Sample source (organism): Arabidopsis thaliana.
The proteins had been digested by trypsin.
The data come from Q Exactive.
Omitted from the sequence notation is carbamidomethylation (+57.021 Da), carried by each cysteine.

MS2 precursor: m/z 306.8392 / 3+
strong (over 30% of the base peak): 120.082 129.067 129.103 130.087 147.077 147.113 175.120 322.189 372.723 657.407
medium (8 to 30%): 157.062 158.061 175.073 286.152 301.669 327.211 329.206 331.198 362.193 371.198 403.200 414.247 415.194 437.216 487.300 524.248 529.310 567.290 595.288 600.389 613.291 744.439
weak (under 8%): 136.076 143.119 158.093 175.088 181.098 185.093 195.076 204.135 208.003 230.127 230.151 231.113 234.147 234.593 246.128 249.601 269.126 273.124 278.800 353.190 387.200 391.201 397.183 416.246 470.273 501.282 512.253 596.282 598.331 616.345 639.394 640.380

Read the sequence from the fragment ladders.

The precursor is at m/z 306.8392, its charge is 3+, and its neutral mass is 917.496 Da.

y fragments, read from the C-terminus, starting with one water and one proton (19.018):
y1 147.113: +128.095 = K
y2 234.147: +87.034 = S
y3 331.198: +97.051 = P
y4 487.300: +156.102 = R
y5 600.389: +113.089 = L/I
y6 657.407: +57.018 = G
y7 744.439: +87.032 = S
From the last y ion to the whole peptide (MH+): 174.06 = maybe S + S

Together the steps give [gap 174.06]SGLRPSK, with each open stretch written as its mass. L is written for L/I.

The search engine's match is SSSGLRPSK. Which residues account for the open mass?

SS accounts for the 174.06 gap (calc. 174.064).
The whole peptide comes to 917.493 Da, against 917.496 measured.

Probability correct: 0.99
Explained peaks: 129.103 y_1-H2O, 130.087 y_1-NH3, 147.077 a_2, 147.113 y_1, 157.062 b_2-H2O, 175.073 b_2, 234.147 y_2, 329.206 y_6^2, 331.198 y_3, 372.723 y_7^2, 414.247 SGLR internal, 416.246 y_8^2, 470.273 y_4-NH3, 487.300 y_4, 600.389 y_5, 639.394 y_6-H2O, 640.380 y_6-NH3, 657.407 y_6, 744.439 y_7